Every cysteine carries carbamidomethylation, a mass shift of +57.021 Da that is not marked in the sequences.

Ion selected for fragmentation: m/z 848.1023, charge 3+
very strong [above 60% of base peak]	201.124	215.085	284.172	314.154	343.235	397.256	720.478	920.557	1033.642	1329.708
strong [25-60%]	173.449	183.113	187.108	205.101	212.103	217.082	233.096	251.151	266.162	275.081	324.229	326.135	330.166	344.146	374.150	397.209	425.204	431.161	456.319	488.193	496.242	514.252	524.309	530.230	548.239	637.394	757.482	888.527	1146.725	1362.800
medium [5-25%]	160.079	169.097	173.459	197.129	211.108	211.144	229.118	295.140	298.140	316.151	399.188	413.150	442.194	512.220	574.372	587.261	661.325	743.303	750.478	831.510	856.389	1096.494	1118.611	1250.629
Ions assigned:
ion	m/z
y3 +PVK	343.235
y4 +L	456.319
y7 +STI	757.482
y8 +M	888.527
y10 +TE	1118.611
y12 +PN	1329.708
b2 +EV	229.118
b3 +D	344.146
b5 +VA	514.252
b2-H2O	211.108
b3-H2O	326.135
b4-H2O	425.204
b5-H2O	496.242
a2	201.124
a3	316.151
int ILP	324.229
int NCV	374.150
int PNTE	442.194
int NCVN	488.193
Top candidate: EVDVAINCVNVPNTEMSTILPVK 90%
Mods: only the fixed ones
Elemental formula: C109H184N28O37S2
Share of listed intensity explained: 31%
Cleavages seen: 9 of 22
Protein's organism: Fusobacterium nucleatum
Precursor neutral mass: 2541.285 Da
Residues whose order the peaks leave open: E1-V2, V4-A5, I6-V11, P12-N13, T14-E15, S17-I19, P21-K23
Likely interfering peptide: MTVSEIIAEPLIIHK, charge 2, m/z 847.48; its peaks: b2 233.096, y2 284.172, y3 397.256, b5 548.239, b6 661.325, y6 720.478, y8 920.557, y9 1033.642, y10 1146.725, y12 1362.800

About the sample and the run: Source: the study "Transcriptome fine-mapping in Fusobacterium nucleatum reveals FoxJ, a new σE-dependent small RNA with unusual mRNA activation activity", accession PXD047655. The sample under study is from Fusobacterium nucleatum subsp. nucleatum ATCC 23726. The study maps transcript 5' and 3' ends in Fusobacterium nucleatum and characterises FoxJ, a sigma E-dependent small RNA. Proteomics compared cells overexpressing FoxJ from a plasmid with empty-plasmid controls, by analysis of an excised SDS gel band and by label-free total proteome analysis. Proteolysis was carried out with trypsin. The instrument was Orbitrap Fusion, and the fragmentation method was HCD.